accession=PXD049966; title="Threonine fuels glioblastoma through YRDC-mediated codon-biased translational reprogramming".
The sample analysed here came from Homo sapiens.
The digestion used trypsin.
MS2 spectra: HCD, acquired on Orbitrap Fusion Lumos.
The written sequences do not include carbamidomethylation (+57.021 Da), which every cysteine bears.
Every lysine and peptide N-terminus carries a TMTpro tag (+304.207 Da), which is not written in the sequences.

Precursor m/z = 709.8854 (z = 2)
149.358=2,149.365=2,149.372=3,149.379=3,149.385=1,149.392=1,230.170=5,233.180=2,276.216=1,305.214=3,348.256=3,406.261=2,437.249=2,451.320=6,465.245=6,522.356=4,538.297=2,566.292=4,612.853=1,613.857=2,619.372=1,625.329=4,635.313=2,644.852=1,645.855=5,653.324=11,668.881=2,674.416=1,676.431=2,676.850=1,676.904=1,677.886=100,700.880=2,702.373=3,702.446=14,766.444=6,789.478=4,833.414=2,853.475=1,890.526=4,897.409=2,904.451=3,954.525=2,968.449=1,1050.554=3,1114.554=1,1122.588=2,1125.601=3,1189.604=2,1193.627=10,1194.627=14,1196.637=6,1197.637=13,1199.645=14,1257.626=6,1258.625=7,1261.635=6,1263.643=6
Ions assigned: 451.320 -> y1 +K; 522.356 -> y2 +A; 766.444 -> y4 +PM(+15.99); 853.475 -> y5 +S; 954.525 -> y6 +T; 465.245 -> b1 +C; 566.292 -> b2 +T; 653.324 -> b3 +S; 897.409 -> b5 +PM(+15.99); 968.449 -> b6 +A; 702.446 -> y4-CH4SO; 789.478 -> y5-CH4SO; 890.526 -> y6-CH4SO; 635.313 -> b3-H2O; 833.414 -> b5-CH4SO; 904.451 -> b6-CH4SO; 437.249 -> a1; 538.297 -> a2; 625.329 -> a3; 677.886 -> precursor-CH4SO(2+); 700.880 -> precursor-H2O(2+); 305.214 -> tag ion
Likeliest peptide: CTSPM(+15.99)AK [98%]
Mods: oxidation on M5 | Molecular formula: C47[13C]14H105N11[15N]4O18S2 | Calculated mass: 1417.7555 Da | Precursor error: +0.6 ppm | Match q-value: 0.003 | Protein: Lysosomal acid lipase/cholesteryl ester hydrolase (LIPA, P38571) | Neutral mass: 1417.756 Da | Peptide ends: one end was not made by the enzyme